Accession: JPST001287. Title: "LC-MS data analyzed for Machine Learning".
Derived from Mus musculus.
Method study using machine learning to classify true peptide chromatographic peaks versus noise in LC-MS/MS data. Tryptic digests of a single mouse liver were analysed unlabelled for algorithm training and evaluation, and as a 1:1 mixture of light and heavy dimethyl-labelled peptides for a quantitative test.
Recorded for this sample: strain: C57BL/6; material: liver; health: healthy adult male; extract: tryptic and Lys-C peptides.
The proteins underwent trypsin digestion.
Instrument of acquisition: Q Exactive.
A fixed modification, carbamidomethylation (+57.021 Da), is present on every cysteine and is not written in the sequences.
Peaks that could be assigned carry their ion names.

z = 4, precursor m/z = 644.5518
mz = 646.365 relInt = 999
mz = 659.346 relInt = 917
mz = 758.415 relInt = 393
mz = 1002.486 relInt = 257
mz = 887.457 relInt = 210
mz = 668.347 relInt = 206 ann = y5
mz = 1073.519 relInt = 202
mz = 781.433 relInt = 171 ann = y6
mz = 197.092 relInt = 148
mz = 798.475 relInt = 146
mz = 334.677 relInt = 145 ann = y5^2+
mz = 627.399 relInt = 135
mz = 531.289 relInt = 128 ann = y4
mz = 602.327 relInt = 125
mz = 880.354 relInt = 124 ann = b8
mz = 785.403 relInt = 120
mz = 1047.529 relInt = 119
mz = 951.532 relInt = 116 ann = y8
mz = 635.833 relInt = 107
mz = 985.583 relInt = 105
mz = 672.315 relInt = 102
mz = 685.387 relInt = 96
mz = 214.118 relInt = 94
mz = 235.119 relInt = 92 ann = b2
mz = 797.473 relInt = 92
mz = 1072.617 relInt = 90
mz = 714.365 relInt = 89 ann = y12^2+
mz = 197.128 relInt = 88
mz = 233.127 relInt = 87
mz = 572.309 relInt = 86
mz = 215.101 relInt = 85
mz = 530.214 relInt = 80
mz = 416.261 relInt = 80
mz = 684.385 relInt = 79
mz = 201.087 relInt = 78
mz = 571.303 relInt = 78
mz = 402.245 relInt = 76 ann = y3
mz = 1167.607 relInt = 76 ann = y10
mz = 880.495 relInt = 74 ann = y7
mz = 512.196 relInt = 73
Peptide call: HPEMADQAHMPYTN[+0.9840]AVIHEVQR (probable, 85%)
PTMs: deamidation on N14
Calculated mass: 2574.1744 Da
Precursor mass error: +1.4 ppm
Backbone bonds with an ion: 10 of 21
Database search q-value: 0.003
Observed mass: 2574.178 Da